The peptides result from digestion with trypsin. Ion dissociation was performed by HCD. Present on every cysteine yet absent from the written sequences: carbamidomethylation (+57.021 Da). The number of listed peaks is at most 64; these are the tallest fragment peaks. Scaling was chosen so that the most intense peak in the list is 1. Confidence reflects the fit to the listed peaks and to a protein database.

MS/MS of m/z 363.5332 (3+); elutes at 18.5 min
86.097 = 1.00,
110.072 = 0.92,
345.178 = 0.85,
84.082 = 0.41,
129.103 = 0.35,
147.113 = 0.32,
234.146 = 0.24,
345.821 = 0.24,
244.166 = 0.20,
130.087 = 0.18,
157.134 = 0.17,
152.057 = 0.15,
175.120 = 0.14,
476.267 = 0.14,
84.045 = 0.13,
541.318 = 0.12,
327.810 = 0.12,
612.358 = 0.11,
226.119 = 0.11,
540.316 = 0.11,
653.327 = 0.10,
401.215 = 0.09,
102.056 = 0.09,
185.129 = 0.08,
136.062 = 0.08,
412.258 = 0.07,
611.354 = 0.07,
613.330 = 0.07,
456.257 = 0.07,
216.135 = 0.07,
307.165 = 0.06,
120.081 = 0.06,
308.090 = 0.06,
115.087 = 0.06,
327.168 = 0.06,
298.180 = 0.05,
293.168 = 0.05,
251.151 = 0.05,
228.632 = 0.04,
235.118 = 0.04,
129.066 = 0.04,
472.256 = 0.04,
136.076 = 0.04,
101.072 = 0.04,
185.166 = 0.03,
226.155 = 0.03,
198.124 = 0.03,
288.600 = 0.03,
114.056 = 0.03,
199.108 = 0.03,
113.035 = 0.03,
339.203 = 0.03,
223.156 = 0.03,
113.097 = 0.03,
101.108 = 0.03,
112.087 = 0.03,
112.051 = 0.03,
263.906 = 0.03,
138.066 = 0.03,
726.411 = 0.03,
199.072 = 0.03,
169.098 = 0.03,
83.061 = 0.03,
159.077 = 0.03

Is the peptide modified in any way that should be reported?
No, there is none to report.

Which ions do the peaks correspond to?
147.113 -> y1 +K | 234.146 -> y2 +S | 235.118 -> b2 +HP | 476.267 -> b4 +QL | 613.330 -> b5 +H | 307.165 -> b5++ | 726.411 -> b6 +I | 129.103 -> y1-H2O | 130.087 -> y1-NH3 | 216.135 -> y2-H2O | 345.178 -> y3-H2O | 198.124 -> int PQ-CO | 223.156 -> int LH-CO | 226.119 -> int PQ | 251.151 -> int LH | 339.203 -> int PQL | 84.045 -> Imm-E-H2O | 84.082 -> Imm-K-NH3 | 86.097 -> Imm-L/I | 101.072 -> Imm-Q | 101.108 -> Imm-K | 102.056 -> Imm-E | 110.072 -> Imm-H

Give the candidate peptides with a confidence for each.
HPQLHIESK, 0.99

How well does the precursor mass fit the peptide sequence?
Using the theoretical m/z of 363.5331, one obtains an error of +0.3 ppm.

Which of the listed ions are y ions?
y1 and y2.

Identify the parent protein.
Casein kinase I isoform delta (CSNK1D, P48730), residues 46 to 54; number of other genes with the same peptide: 1.

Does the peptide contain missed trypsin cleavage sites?
No missed cleavages.